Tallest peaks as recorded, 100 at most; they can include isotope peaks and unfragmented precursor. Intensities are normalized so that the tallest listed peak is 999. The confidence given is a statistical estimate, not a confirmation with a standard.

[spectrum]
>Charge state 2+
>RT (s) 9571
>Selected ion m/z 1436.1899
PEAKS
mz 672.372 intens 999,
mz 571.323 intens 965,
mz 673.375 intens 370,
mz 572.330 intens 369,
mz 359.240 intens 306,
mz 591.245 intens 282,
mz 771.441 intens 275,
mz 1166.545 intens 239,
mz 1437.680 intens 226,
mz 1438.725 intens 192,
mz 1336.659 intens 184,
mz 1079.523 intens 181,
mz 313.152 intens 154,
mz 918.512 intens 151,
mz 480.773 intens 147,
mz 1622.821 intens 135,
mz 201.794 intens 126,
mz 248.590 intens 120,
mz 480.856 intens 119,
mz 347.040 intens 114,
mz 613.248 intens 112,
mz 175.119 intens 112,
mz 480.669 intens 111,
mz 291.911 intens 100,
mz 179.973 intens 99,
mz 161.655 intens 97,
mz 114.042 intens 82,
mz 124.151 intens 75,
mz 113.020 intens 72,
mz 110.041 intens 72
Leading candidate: DLSSPSQYDTGVALTGLSC[Carboxymethyl]FVTPDLAR, fairly high, 90%
Mods: carboxymethylation on C19
Share of listed intensity explained: 70%
Cleavages seen: 9 of 26
Taxon: Homo sapiens
Order not fixed by the main ion series: D1-T15, G16-L17, P23-D24, L25-A26
Fragment matches: y1 (175.119); int PSQ (313.152); y3 (359.240); y5 (571.323); y5 iso1 (572.330); int PSQYD (591.245); y6 (672.372); y6 iso1 (673.375); y7 (771.441); y8 (918.512); y9 (1079.523); y10 (1166.545); y12 (1336.659)

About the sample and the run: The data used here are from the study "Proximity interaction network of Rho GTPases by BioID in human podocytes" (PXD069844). The sample was taken from Homo sapiens. Digestion: trypsin. Source instrument: Orbitrap Fusion.